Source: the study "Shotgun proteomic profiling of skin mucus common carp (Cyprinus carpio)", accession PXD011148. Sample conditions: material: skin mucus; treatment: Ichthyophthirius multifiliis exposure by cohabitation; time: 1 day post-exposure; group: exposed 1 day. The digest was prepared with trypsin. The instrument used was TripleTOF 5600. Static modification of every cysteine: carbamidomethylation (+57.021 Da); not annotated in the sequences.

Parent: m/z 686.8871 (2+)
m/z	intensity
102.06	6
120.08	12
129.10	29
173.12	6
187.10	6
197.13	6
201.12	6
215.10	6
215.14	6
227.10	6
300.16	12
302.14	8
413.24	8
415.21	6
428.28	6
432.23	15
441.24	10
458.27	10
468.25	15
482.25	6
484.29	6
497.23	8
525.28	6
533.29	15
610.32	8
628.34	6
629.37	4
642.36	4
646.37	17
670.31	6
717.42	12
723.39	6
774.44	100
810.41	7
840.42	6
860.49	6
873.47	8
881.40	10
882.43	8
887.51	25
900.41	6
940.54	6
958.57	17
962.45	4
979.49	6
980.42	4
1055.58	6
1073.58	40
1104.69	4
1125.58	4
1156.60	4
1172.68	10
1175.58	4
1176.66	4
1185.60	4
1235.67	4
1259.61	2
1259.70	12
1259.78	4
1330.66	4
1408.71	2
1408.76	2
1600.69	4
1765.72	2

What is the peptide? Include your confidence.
{"LSVDALGALTGDLK": "99%"}

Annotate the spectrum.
[(774.44, "y8"), (1073.58, "y11"), (129.10, "y1-H2O"), (887.51, "y9"), (958.57, "y10"), (646.37, "y6"), (468.25, "b5-H2O"), (533.29, "y5"), (717.42, "y7"), (1259.70, "y13"), (215.10, "internal VD"), (415.21, "b4"), (1055.58, "y11-H2O"), (201.12, "b2"), (940.54, "y10-H2O")]

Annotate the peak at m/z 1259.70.
The peak at m/z 1259.70 comes from y13, that is, the last 13 residues (SVDALGALTGDLK), charge 1+.